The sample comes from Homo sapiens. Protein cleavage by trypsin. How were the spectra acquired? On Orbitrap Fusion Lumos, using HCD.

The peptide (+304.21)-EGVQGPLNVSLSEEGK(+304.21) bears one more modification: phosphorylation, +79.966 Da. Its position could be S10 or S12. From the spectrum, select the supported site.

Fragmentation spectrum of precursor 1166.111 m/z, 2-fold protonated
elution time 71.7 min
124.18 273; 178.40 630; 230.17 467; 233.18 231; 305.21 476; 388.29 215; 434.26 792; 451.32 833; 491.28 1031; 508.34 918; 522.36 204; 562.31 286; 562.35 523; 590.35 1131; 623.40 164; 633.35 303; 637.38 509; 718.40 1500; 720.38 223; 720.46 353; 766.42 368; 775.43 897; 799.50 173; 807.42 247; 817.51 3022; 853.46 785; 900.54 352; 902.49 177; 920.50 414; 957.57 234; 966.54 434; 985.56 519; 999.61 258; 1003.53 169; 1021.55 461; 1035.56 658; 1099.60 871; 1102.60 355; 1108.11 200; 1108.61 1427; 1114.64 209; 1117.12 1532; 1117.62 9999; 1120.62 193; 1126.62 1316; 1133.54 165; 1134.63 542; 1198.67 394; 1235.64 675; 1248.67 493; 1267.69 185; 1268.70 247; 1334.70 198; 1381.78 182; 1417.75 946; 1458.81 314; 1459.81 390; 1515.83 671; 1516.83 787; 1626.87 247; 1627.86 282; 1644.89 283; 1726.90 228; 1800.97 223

The site is S10, that is, (+304.21)-EGVQGPLNVS(+79.97)LSEEGK(+304.21). The ions y5 at 853.46 and y6 at 966.54 fit S10 and not S12.

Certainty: 0.99
Fragment annotation:
* 451.32 = y1
* 508.34 = y2
* 637.38 = y3
* 766.42 = y4
* 853.46 = y5
* 966.54 = y6
* 1133.54 = y7
* 807.42 = y12^2
* 434.26 = b1
* 491.28 = b2
* 590.35 = b3
* 718.40 = b4
* 775.43 = b5
* 985.56 = b7
* 1099.60 = b8
* 1198.67 = b9
* 1035.56 = y7-98
* 1134.63 = y8-98
* 1248.67 = y9-98
* 1458.81 = y11-98
* 1515.83 = y12-98
* 1267.69 = b10-98
* 562.35 = a3
* 957.57 = a7
* 1117.12 = p-98^2
* 305.21 = intact tag
* 1268.70 = b10-98+i
* 1459.81 = y11-98+i
* 1516.83 = y12-98+i